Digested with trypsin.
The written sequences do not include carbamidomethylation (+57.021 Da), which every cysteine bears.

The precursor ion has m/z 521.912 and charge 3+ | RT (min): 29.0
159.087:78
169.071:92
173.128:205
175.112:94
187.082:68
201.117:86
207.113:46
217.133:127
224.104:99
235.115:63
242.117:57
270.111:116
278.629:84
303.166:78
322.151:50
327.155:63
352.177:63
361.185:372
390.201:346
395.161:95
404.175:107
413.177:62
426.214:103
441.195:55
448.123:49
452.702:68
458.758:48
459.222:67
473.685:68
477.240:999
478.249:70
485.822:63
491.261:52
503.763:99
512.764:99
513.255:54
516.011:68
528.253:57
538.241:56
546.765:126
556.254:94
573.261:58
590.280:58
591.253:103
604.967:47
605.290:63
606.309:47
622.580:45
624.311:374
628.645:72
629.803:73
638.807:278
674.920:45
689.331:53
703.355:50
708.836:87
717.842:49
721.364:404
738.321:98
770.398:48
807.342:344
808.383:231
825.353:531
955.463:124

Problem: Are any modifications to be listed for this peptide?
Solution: No reportable modification.

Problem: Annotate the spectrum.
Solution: 477.240 y4+; 624.311 y5+; 721.364 y6+; 361.185 y6++; 955.463 y8+; 546.765 y9++; 590.280 y10++; 638.807 y11++; 689.331 y12++; 717.842 y13++; 703.355 y6-H2O+; 352.177 y6-H2O++; 629.803 y11-H2O++; 708.836 y13-H2O++; 270.111 b3-H2O+; 591.253 b6-H2O+; 738.321 b7-H2O+; 825.353 b8-H2O+; 413.177 b8-H2O++; 322.151 internal PSH; 556.254 internal PSHFS

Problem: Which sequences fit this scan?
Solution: EGTPSHFSPFSSQR
Probability: 0.99
Other candidates: none close

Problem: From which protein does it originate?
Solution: CW-type domain-containing protein (TGME49_244120, S8FA60), residues 442 to 455.

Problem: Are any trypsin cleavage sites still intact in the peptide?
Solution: No, none.